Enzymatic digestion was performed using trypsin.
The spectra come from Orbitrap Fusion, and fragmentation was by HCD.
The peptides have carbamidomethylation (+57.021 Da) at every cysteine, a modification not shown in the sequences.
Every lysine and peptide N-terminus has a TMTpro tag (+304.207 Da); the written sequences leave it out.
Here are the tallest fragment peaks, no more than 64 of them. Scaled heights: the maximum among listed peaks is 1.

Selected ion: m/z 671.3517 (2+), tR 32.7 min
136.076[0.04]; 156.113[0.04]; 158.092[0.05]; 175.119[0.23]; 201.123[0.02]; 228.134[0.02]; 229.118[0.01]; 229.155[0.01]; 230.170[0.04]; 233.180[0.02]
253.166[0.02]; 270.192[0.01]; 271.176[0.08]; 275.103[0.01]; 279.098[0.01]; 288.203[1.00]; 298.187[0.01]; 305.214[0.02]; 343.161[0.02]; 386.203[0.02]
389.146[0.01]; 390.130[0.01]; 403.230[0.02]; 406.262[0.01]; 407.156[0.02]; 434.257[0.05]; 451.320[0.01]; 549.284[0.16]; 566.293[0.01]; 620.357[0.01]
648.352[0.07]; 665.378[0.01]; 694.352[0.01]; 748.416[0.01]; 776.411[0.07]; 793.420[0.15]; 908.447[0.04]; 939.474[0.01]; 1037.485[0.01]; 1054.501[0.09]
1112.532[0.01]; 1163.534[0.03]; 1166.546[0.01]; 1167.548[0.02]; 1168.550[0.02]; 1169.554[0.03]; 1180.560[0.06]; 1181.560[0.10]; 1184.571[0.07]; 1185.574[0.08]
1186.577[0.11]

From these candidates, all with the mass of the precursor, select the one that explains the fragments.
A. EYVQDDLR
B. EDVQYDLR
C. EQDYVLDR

Final answer: B, EDVQYDLR.

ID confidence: 0.99
Annotation:
- immonium Y, 136.08
- y1-NH3, 158.09
- y1, 175.12
- internal DL-CO, 201.12
- internal VQ, 228.13
- internal DL, 229.12
- y2-H2O, 270.19
- y2-NH3, 271.18
- internal YD, 279.10
- y2, 288.20
- intact tag, 305.21
- internal DVQ, 343.16
- y3-NH3, 386.20
- y3, 403.23
- a1, 406.26
- internal QYD, 407.16
- b1, 434.26
- b2, 549.28
- y4, 566.29
- a3, 620.36
- b3, 648.35
- y5, 694.35
- a4, 748.42
- b4, 776.41
- y6, 793.42
- y7, 908.45
- b5, 939.47
- b6, 1054.50